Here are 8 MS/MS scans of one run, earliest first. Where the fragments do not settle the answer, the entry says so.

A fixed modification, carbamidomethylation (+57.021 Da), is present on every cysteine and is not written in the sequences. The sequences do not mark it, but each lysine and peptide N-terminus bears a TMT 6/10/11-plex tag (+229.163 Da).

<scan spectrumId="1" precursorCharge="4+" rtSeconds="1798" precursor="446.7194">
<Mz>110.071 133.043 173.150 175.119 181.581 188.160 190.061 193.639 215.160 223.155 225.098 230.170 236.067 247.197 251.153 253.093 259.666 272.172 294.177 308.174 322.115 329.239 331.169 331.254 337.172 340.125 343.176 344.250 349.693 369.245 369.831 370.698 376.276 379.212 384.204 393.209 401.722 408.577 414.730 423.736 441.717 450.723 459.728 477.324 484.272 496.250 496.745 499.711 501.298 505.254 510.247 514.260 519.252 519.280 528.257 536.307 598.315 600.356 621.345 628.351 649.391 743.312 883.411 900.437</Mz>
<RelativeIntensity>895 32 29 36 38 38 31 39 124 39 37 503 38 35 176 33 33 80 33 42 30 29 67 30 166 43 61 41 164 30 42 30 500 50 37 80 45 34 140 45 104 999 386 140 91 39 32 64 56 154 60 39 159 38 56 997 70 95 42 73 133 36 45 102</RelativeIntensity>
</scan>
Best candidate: RDNT[Phospho]SDHICK (fairly confident) or RDNTS[Phospho]DHICK (doubtful)
Precursor error: -0.3 ppm
Order not fixed by the main ion series: T4-D6
Peak identities, taking the likeliest candidate:
110.071	Imm-H
133.043	Imm-C(cam)
193.639	b1^2
225.098	int. DH-CO
230.170	intact tag
251.153	b2^2
253.093	int. DH
308.174	b3^2
322.115	int. SDH-H2O
340.125	int. SDH
349.693	b4-H3PO4^2
376.276	y1
393.209	b5-H3PO4^2
450.723	b6-H3PO4^2
484.272	b2-NH3
499.711	b6^2
501.298	b2
519.252	b7-H3PO4^2
519.280	y2-NH3
536.307	y2
598.315	b3-NH3
649.391	y3
900.437	b6-H3PO4

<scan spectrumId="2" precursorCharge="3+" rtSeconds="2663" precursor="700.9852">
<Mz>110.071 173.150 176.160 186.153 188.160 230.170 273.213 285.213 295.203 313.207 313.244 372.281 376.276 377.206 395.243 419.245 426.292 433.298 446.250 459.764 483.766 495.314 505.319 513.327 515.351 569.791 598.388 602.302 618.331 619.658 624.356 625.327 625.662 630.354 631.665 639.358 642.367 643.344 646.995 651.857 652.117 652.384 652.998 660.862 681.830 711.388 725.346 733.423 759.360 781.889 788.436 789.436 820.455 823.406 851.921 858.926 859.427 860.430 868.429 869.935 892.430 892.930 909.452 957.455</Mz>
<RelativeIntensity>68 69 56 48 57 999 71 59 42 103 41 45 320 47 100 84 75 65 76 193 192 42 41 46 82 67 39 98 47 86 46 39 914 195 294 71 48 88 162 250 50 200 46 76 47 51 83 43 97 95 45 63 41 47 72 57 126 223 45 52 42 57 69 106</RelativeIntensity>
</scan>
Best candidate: M[Oxidation]LS[Phospho]ESM[Oxidation]DESSMRK (tentative) or M[Oxidation]LSES[Phospho]M[Oxidation]DESSMRK (tentative)
Peak identities, taking the likeliest candidate:
230.170	intact tag
376.276	y1
377.206	b1
419.245	y5^2
426.292	b2-CH4SO
483.766	y6^2
515.351	y2-NH3
733.423	y4-NH3
820.455	y5-NH3

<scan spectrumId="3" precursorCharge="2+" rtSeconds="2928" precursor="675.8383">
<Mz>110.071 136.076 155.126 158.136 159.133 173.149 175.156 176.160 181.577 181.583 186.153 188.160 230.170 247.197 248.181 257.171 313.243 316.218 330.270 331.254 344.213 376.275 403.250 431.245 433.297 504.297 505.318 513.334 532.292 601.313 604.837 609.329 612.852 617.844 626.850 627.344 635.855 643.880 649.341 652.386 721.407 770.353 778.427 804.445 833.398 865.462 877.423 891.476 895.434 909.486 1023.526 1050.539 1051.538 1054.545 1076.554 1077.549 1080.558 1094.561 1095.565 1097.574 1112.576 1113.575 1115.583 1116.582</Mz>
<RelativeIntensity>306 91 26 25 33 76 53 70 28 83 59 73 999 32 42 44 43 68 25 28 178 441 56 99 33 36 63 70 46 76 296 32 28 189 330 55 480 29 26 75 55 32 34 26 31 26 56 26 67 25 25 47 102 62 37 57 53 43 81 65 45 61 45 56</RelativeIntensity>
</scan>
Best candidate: NSTS[Phospho]FEK (fairly confident)
Precursor error: -1.0 ppm
Order not fixed by the main ion series: none
Peak identities:
230.170	intact tag
316.218	a1
344.213	b1
376.275	y1
403.250	a2
431.245	b2
504.297	a3
505.318	y2
532.292	b3
601.313	b4-H3PO4
626.850	prec-H3PO4^2
652.386	y3
721.407	y4-H3PO4
877.423	b6-H3PO4
909.486	y6-H3PO4

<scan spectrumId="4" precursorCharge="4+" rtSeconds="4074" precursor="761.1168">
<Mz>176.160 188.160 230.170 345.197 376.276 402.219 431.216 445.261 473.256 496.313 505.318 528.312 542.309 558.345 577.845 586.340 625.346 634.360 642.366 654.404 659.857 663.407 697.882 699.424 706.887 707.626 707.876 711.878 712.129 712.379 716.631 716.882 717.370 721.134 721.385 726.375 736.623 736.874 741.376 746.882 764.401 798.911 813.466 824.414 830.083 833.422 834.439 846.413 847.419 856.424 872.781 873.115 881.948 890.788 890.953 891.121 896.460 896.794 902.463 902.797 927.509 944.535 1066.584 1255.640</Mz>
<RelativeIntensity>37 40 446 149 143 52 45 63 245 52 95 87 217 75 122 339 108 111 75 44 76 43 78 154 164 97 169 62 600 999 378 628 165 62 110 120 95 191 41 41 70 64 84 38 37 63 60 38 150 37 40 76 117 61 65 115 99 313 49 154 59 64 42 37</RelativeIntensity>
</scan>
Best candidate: DGAIINNRPS[Phospho]S[Phospho]DEEYKEEK (confident)
Precursor error: -0.6 ppm
Order not fixed by the main ion series: P9-S11
Peak identities:
230.170	intact tag
345.197	b1
376.276	y1
402.219	b2
445.261	a3
473.256	b3
496.313	y4^2
505.318	y2
542.309	b8^2
558.345	a4
577.845	y5^2
586.340	b4
625.346	b10-H3PO4^2
634.360	y3
642.366	y6^2
697.882	y7-H2O^2
699.424	b5
706.887	y7^2
736.623	prec-H3PO4^4
736.874	prec-H3PO4^4+i
764.401	y8^2
798.911	y9-H3PO4^2
813.466	b6
927.509	b7
1066.584	b8-NH3

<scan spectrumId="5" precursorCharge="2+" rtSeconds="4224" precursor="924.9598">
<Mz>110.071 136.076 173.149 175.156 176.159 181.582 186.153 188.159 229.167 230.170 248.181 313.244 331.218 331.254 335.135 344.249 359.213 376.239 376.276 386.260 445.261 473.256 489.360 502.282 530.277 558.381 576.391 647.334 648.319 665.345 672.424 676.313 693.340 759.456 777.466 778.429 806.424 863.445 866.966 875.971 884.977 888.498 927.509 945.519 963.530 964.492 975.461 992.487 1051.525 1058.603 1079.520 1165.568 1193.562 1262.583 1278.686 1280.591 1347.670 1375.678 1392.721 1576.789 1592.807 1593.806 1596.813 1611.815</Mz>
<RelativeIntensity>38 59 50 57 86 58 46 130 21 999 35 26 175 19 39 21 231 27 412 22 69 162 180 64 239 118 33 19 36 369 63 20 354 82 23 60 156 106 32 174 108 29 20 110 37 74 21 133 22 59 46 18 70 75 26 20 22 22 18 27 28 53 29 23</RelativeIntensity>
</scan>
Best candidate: ENGYLGESNS[Phospho]IK (confident)
Precursor error: -1.2 ppm
Order not fixed by the main ion series: none
Peak identities:
136.076	Imm-Y
230.170	intact tag
331.218	a1
335.135	int. NGY
359.213	b1
376.276	y1
445.261	a2
473.256	b2
489.360	y2
502.282	a3
530.277	b3
558.381	y3-H3PO4
665.345	a4
672.424	y4-H3PO4
676.313	b4-NH3
693.340	b4
759.456	y5-H3PO4
778.429	a5
806.424	b5
863.445	b6
875.971	prec-H3PO4^2
888.498	y6-H3PO4
945.519	y7-H3PO4
964.492	a7
975.461	b7-NH3
992.487	b7
1051.525	a8
1058.603	y8-H3PO4
1079.520	b8
1165.568	a9
1193.562	b9
1262.583	b10-H3PO4
1278.686	y10-H3PO4
1375.678	b11-H3PO4
1392.721	y11-H3PO4

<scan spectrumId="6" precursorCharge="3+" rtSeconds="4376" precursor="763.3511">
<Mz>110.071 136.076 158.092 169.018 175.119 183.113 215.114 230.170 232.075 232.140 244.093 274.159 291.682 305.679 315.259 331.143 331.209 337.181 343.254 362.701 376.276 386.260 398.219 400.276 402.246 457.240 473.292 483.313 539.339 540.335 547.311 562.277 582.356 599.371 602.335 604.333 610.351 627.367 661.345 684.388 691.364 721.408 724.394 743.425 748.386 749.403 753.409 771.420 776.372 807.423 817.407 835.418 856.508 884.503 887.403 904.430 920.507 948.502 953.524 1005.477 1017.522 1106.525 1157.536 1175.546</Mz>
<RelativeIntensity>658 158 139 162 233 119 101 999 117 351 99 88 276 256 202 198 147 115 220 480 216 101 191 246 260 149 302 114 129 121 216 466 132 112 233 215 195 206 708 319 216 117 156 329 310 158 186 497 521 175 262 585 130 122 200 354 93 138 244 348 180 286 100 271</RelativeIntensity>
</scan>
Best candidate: DGLSFHSSDTNINIESS[Phospho]R (doubtful) or DGLSFHSSDTNINIES[Phospho]SR (doubtful) or DGLSFHSSDT[Phospho]NINIESSR (doubtful)
Peak identities, taking the likeliest candidate:
110.071	Imm-H
158.092	y1-NH3
175.119	y1
230.170	intact tag
602.335	b4
721.408	a5
749.403	b5
1157.536	b9-H2O
1175.546	b9

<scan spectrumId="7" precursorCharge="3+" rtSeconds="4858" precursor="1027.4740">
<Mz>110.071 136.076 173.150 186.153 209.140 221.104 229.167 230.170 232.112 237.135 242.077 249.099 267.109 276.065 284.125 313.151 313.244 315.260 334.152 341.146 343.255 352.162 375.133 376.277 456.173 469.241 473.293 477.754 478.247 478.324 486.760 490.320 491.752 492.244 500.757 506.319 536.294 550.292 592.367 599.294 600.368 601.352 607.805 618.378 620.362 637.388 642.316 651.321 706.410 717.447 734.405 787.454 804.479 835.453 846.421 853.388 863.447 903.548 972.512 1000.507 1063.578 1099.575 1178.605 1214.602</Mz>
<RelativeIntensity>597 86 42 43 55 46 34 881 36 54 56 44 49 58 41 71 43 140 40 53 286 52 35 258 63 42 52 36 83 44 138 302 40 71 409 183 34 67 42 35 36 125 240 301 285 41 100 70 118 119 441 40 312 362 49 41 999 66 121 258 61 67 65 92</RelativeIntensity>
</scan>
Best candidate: LYNNEHVDS[Phospho]YDSGVDCVSVQNK (tentative) or LYNNEHVDSYDS[Phospho]GVDCVSVQNK (doubtful) or LYNNEHVDSY[Phospho]DSGVDCVSVQNK (doubtful)
Peak identities, taking the likeliest candidate:
110.071	Imm-H
136.076	Imm-Y
209.140	int. HV-CO
230.170	intact tag
237.135	int. HV
249.099	int. EH-H2O
267.109	int. EH
276.065	int. DC
315.260	a1
343.255	b1
352.162	int. HVD
375.133	int. VDC
376.277	y1
473.293	y2-NH3
478.324	a2
490.320	y2
491.752	b6-H2O^2
492.244	b6-NH3^2
500.757	b6^2
506.319	b2
550.292	b7^2
592.367	a3
599.294	b8-NH3^2
600.368	y3-H2O
601.352	y3-NH3
607.805	b8^2
618.378	y3
620.362	b3
642.316	b9-H3PO4^2
706.410	a4
717.447	y4
734.405	b4
787.454	y5-NH3
804.479	y5
835.453	a5
846.421	b5-NH3
853.388	b13-H3PO4^2
863.447	b5
903.548	y6
972.512	a6
1000.507	b6
1063.578	y7
1099.575	b7
1178.605	y8
1214.602	b8

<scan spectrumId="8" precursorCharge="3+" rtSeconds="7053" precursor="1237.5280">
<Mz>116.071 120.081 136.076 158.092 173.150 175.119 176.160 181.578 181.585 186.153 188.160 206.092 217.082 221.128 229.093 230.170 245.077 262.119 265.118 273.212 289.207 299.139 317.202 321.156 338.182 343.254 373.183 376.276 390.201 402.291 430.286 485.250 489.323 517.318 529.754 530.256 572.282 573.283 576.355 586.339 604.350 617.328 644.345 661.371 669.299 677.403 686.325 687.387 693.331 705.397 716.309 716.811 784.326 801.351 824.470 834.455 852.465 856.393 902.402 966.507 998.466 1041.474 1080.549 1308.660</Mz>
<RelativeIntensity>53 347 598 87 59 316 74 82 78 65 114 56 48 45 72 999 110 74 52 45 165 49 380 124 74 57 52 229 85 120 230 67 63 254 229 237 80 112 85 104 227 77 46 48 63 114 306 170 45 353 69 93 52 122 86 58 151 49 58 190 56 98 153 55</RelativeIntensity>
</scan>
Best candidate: SLSSTFNNIDEYYYS[Phospho]ADEEDTRDNSFYR (tentative) or SLSSTFNNIDEY[Phospho]YYSADEEDTRDNSFYR (doubtful) or SLSSTFNNIDEYYY[Phospho]SADEEDTRDNSFYR (doubtful) or SLSSTFNNIDEYY[Phospho]YSADEEDTRDNSFYR (doubtful)
Peak identities, taking the likeliest candidate:
120.081	Imm-F
136.076	Imm-Y
158.092	y1-NH3
175.119	y1
217.082	int. DT
229.093	int. NN
230.170	intact tag
245.077	int. DE
262.119	int. FN
289.207	a1
317.202	b1
321.156	y2-NH3
338.182	y2
373.183	int. DTR
402.291	a2
430.286	b2
485.250	y3
489.323	a3
517.318	b3
529.754	y8^2
530.256	y8^2+i
572.282	y4
576.355	a4
586.339	b4-H2O
604.350	b4
669.299	y5-NH3
677.403	a5
686.325	y5
687.387	b5-H2O
705.397	b5
716.309	y11^2
716.811	y11^2+i
784.326	y6-NH3
801.351	y6
824.470	a6
834.455	b6-H2O
852.465	b6
966.507	b7
1041.474	y8-NH3
1080.549	b8
1308.660	b10

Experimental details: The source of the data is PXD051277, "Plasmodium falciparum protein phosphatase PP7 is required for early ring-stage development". Sample from Plasmodium falciparum 3D7. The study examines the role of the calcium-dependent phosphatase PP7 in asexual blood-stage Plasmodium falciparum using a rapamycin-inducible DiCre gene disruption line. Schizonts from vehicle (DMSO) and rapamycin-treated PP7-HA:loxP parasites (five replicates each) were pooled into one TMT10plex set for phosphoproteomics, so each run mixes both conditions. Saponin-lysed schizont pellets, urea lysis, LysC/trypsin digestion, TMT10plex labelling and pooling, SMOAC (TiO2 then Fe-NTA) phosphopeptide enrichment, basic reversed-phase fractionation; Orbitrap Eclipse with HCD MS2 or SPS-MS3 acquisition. Conditions of this sample: strain: 3D7 DiCre PP7-HA:loxP; material: schizonts (saponin-lysed parasite pellet); medium: RPMI 1640 with Albumax II in human erythrocytes; extract: SMOAC phosphopeptide enrichment, basic reversed-phase fractionation; tmt channels: vehicle (DMSO) vs rapamycin-induced PP7 disruption, 5 each; fraction: fraction 4. The protein sample was treated with trypsin for digestion. Fragmentation was carried out by HCD, with Orbitrap Eclipse as the instrument.